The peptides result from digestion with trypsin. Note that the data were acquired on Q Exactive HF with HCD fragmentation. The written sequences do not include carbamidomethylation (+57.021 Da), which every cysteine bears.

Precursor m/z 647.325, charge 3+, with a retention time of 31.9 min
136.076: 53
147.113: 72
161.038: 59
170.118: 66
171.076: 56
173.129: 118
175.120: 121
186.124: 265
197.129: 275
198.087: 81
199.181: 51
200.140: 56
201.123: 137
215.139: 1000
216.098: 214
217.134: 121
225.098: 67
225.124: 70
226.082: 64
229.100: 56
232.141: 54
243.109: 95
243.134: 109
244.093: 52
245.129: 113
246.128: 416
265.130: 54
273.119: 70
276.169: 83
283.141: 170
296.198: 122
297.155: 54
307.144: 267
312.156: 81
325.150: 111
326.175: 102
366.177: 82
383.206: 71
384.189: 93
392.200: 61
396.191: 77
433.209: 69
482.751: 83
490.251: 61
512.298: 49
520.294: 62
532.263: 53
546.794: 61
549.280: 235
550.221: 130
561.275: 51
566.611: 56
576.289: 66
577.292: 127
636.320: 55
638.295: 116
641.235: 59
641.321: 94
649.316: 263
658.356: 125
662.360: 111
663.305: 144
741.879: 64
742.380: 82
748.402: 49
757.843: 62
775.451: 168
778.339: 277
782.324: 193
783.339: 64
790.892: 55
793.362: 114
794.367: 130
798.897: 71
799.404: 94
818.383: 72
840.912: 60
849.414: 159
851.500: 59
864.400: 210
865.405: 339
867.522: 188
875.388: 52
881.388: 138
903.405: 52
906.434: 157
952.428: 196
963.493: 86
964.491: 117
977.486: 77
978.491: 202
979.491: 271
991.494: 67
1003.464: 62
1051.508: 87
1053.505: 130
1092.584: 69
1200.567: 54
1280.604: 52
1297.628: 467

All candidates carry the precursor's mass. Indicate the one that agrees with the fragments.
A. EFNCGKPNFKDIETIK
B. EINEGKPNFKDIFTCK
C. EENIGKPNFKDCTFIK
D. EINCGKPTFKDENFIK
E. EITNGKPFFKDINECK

The answer is E.

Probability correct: 0.99
Marked peaks: y1 = 147.113, a2 = 215.139, b2-H2O = 225.124, b2 = 243.134, int TNG = 273.119, y2 = 307.144, b3-H2O = 326.175, int PFF = 392.200, int KPFF = 520.294, y4 = 550.221, y14³⁺ = 566.611, precursor-H2O³⁺ = 641.321, y10²⁺ = 649.316, y5 = 663.305, y12²⁺ = 741.879, y12²⁺ M+1 = 742.380, int PFFKDI = 748.402, y6 = 778.339, y13²⁺ = 798.897, y13²⁺ M+1 = 799.404, y14-NH3²⁺ = 840.912, y14²⁺ = 849.414, y7 = 906.434, y8 = 1053.505, y9 = 1200.567, y10-NH3 = 1280.604, y10 = 1297.628